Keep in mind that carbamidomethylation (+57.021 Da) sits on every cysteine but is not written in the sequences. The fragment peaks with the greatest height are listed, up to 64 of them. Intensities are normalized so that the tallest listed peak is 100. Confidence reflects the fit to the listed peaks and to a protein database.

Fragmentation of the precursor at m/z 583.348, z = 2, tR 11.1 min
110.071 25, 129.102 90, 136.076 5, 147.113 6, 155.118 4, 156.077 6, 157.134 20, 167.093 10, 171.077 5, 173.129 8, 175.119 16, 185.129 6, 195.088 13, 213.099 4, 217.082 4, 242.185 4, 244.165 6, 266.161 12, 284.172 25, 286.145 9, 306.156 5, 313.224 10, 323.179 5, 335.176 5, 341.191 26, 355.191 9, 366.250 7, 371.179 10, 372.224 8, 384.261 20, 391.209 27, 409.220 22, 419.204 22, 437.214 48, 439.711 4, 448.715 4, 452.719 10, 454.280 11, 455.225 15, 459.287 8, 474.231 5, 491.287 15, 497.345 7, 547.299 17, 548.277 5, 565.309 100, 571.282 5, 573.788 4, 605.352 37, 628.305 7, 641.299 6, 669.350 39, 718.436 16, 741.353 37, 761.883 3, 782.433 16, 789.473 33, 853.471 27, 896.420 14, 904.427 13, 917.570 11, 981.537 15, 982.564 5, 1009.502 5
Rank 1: ALKALPM[Oxidation]HIR
Confidence: 99%
Chemical formula: C52H92N16O12S; Calculated monoisotopic mass: 1164.6801 Da; Explained intensity: 32%; Order taken from the database: A1-L2, P6-I9
Matched peaks: 669.350: y5 | 605.352: y5-CH4SO | 789.473: y7-CH4SO | 853.471: y7 | 110.071: Imm-H | 384.261: b4 | 157.134: a2 | 175.119: y1 | 782.433: y6 | 718.436: y6-CH4SO | 491.287: y8++ | 917.570: y8-CH4SO | 313.224: b3 | 459.287: y8-CH4SO++ | 497.345: b5 | 366.250: b4-H2O | 185.129: b2 | 335.176: y5++

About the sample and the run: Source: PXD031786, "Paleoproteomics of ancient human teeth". The biological source of the sample is Homo sapiens. Sample details: material: ancient tooth. Digestion protease: trypsin. The data come from Orbitrap Exploris 480.